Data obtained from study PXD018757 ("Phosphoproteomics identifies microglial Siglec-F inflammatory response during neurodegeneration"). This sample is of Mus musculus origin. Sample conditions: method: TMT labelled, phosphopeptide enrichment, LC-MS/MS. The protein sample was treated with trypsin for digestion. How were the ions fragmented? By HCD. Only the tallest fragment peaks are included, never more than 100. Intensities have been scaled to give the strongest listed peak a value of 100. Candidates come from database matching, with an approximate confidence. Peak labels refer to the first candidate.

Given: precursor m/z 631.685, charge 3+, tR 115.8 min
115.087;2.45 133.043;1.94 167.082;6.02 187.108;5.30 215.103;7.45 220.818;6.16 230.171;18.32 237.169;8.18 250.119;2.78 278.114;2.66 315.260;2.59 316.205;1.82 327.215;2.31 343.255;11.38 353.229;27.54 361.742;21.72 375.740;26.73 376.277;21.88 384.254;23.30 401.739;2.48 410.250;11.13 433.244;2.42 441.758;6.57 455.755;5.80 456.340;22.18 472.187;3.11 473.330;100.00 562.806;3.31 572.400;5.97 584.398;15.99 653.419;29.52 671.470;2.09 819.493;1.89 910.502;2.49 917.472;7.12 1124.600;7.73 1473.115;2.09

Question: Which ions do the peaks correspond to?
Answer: y1 +K(tmt) (376.277), y2 +P (473.330), y2^2 (237.169), y3 +V (572.400), y4 +V (671.470), b1 +(tmt)-L (343.255), b2 +L (456.340), b3 +Q (584.398), b4-H3PO4 (653.419), b6-H3PO4 (910.502), b8-H3PO4 (1124.600), a1 (315.260), int VD-CO (187.108), int VD (215.103), int PC(cam)VD (472.187), imm C(cam) (133.043), intact tag (230.171)

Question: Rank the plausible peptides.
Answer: (tmt)-LLQS(ph)PC(cam)VDVVPK(tmt)
Match confidence: secure

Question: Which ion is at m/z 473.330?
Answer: Ion: y2. m/z: 473.330. Corresponds to the last 2 residues (PK), charge 1+.

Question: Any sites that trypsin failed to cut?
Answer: None.